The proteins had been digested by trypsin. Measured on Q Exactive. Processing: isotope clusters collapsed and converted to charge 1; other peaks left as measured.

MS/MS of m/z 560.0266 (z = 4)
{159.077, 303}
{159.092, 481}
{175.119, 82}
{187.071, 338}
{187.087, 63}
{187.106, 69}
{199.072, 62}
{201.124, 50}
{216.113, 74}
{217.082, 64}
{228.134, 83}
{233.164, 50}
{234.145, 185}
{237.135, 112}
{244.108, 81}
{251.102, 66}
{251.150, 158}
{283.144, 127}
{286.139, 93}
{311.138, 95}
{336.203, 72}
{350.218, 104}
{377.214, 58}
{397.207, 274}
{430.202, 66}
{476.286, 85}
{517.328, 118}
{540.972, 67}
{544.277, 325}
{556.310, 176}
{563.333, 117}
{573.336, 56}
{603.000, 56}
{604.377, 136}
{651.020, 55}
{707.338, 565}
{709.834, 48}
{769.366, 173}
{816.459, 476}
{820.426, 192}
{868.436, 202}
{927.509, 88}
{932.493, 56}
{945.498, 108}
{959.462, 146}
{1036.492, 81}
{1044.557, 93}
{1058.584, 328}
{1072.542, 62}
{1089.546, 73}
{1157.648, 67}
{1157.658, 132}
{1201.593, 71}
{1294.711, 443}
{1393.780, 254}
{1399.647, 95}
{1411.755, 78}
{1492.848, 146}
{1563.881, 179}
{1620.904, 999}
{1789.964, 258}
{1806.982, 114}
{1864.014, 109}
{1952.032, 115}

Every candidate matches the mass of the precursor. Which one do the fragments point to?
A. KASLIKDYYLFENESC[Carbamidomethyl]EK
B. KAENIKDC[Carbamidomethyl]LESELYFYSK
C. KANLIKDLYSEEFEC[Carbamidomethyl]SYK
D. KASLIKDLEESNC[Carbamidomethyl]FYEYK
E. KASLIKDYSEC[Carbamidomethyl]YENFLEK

The answer is KAENIKDC[Carbamidomethyl]LESELYFYSK, option B. Match counts for b and y ions: 0 for A, 10 for B, 1 for C, 0 for D and 0 for E.

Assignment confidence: secure
Peak annotations: 234.145 y2, 397.207 y3, 544.277 y4, 556.310 b5, 707.338 y5, 820.426 y6, 959.462 b8, 1036.492 y8, 1044.557 a9, 1072.542 b9, 1201.593 b10, 1399.647 b12-H2O